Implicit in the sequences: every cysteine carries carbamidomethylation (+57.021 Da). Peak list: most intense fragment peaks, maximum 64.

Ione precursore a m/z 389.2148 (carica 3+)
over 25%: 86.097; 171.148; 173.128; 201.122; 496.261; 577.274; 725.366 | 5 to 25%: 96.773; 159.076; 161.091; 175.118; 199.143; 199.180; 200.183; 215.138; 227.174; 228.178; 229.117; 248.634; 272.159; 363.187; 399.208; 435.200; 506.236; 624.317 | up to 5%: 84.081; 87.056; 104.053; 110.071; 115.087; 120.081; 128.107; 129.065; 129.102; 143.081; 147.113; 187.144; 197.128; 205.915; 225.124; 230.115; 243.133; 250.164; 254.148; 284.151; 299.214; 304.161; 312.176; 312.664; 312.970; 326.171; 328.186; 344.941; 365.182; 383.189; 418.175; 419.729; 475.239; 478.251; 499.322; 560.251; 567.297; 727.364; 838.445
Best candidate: VVEITGAPSHR (99%)
PTMs: none
Elemental formula: C50H84N16O16
Error: -2.2 ppm
Explained intensity: 37%
Order not fixed by the main ion series: none
Peaks accounted for: 86.097 (imm L/I); 110.071 (imm H); 171.148 (a2); 175.118 (y1); 199.143 (b2); 230.115 (int TGA); 248.634 (y4 2+); 254.148 (int ITG-H2O); 272.159 (int ITG); 284.151 (y5 2+); 312.176 (y2); 312.664 (y6 2+); 328.186 (b3); 363.187 (y7 2+); 399.208 (y3); 419.729 (y8 2+); 475.239 (y9-H2O 2+); 478.251 (y4-H2O); 496.261 (y4); 567.297 (y5); 624.317 (y6); 725.366 (y7); 838.445 (y8)

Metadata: The sample: organism: Synechococcus; treatment: cyanophage infection. Enzyme: trypsin. Setup: Q Exactive, HCD.